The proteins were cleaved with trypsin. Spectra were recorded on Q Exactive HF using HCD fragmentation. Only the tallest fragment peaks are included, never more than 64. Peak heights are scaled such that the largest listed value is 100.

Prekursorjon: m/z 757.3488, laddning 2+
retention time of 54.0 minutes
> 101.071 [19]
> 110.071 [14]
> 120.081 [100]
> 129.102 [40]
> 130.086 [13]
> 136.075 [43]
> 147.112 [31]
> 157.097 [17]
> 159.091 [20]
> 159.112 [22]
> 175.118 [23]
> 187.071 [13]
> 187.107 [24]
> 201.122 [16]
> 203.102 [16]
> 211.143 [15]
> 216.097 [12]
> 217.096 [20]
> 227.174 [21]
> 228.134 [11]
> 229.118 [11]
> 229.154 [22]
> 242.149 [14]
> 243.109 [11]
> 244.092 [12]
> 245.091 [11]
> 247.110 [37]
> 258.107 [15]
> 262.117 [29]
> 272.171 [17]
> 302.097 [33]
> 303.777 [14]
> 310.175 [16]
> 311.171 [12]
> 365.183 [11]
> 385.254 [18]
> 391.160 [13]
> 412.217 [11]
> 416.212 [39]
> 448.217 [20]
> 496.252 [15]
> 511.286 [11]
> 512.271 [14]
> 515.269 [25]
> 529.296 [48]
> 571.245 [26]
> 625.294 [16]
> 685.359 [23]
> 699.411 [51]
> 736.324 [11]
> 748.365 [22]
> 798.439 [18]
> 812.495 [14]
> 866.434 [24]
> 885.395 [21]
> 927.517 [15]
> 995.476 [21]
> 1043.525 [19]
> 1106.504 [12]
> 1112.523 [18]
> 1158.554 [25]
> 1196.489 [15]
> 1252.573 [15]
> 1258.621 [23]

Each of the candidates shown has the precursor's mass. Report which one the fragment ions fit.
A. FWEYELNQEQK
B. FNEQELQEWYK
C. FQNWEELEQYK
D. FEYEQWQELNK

B, FNEQELQEWYK.

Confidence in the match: 99%
Peak assignments: imm(Q) (101.071), imm(F) (120.081), y1-H2O (129.102), y1-NH3 (130.086), imm(Y) (136.075), y1 (147.112), imm(W) (159.091), b2-NH3 (245.091), b2 (262.117), y2 (310.175), b3 (391.160), y3 (496.252), y4 (625.294), y5-NH3 (736.324), y6 (866.434), y7 (995.476), y8-NH3 (1106.504), y9 (1252.573)